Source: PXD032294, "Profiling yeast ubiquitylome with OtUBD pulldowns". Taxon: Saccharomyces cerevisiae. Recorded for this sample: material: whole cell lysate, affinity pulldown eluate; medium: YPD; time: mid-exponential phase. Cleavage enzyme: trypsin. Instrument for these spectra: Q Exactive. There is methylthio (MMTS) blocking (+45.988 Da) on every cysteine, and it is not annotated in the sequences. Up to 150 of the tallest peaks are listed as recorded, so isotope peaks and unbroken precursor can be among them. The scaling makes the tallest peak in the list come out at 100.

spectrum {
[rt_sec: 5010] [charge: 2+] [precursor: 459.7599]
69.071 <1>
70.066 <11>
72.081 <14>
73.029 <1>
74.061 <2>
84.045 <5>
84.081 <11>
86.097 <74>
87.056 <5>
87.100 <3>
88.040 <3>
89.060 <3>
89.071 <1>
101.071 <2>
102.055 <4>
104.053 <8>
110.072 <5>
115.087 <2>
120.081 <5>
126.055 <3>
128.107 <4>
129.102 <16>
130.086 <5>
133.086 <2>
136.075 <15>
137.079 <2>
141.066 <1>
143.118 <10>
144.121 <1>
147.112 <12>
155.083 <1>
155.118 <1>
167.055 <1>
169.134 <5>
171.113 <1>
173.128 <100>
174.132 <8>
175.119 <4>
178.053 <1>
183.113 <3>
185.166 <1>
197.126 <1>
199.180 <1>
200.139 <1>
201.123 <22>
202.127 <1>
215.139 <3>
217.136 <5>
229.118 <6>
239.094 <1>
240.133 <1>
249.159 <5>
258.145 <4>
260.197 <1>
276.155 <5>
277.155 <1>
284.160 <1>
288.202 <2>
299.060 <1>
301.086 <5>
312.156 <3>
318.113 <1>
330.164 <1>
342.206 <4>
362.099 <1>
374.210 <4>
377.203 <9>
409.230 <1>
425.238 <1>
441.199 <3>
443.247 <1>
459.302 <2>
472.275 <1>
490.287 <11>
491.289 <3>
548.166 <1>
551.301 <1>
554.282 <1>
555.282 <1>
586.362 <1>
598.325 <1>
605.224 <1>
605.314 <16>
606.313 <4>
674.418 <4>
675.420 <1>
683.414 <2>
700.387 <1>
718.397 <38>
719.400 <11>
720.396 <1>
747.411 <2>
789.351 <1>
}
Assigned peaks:
  147.112 y1
  276.155 y2
  377.203 y3
  490.287 y4
  605.314 y5
  718.397 y6
  201.123 b2
  129.102 y1-H2O
  130.086 y1-NH3
  258.145 y2-H2O
  472.275 y4-H2O
  700.387 y6-H2O
  183.113 b2-H2O
  173.128 a2
  197.126 int(LT-H2O)
  215.139 int(LT)
  229.118 int(ID)
  312.156 int(DLT-H2O)
  330.164 int(DLT)
  443.247 int(IDLT)
  74.061 imm. T
  84.045 imm. E-H2O
  84.081 imm. K-NH3
  86.097 imm. L/I
  88.040 imm. D
  102.055 imm. E
  87.100 imm. L/I iso1
  174.132 a2 iso1
  202.127 b2 iso1
  491.289 y4 iso1
  606.313 y5 iso1
  719.400 y6 iso1
Possible peptides:
  SIIDLTEK	99%
Mods: none
Molecular formula: C40H71N9O15
Calculated monoisotopic mass: 917.5070 Da
Precursor error: -1.9 ppm
Intensity explained: 69%
Protein: Ubiquitin-like-specific protease 1 (ULP1, Q02724)
Taxon: Saccharomyces cerevisiae
Precursor neutral mass: 917.505 Da